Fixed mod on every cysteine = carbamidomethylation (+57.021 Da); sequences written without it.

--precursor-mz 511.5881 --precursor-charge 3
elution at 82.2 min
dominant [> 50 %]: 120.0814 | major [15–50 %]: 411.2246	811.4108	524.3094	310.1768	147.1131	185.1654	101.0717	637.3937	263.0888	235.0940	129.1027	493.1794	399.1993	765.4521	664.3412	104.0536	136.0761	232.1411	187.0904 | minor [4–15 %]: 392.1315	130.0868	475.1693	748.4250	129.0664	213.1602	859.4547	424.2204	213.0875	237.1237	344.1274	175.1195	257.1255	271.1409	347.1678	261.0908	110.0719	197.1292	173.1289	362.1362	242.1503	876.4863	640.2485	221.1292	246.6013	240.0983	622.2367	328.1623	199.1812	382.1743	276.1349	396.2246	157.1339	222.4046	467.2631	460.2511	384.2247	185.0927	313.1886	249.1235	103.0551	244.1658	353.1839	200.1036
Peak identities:
147.1131  y1
310.1768  y2
411.2246  y3
524.3094  y4
637.3937  y5
765.4521  y6
263.0888  b2
392.1315  b3
493.1794  b4
640.2485  b5
129.1027  y1-H2O
130.0868  y1-NH3
748.4250  y6-NH3
876.4863  y7-NH3
475.1693  b4-H2O
622.2367  b5-H2O
235.0940  a2
221.1292  internal-TF-CO
242.1503  internal-QL
249.1235  internal-TF
257.1255  internal-QQ
261.0908  internal-ME
276.1349  internal-FQ
344.1274  internal-MET-H2O
362.1362  internal-MET
101.0717  Imm-Q
104.0536  Imm-M
120.0814  Imm-F
136.0761  Imm-Y
Best match: MMETFQQLITYK [0.99]
Calculated monoisotopic mass: 1531.7415 Da
Cleavages seen: 10 of 11
Source protein: Ubiquitin-protein ligase E3A (UBE3A, Q05086)
Neutral mass: 1531.742 Da
Residues whose order the peaks leave open: none

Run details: The sample analysed here came from Homo sapiens. Proteins were digested with trypsin. The experiment used HCD for fragmentation.